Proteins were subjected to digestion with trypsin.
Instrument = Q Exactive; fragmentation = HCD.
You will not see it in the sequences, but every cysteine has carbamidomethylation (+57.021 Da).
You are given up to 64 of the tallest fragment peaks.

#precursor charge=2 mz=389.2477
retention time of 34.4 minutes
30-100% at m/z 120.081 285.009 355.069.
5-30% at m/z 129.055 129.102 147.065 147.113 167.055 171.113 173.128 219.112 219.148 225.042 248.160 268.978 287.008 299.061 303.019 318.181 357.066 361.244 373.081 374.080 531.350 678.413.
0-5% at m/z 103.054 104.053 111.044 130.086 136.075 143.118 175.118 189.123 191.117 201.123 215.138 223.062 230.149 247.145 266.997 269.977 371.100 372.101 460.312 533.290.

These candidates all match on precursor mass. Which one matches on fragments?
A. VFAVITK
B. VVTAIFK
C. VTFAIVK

A, peptide VFAVITK. Matched ions (b and y): 8 for A, 2 for B and 3 for C.

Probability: 99%
Matched peaks:
147.113: y1
248.160: y2
361.244: y3
460.312: y4
531.350: y5
678.413: y6
247.145: b2
318.181: b3
129.102: y1-H2O
130.086: y1-NH3
230.149: y2-H2O
219.148: a2
120.081: imm. F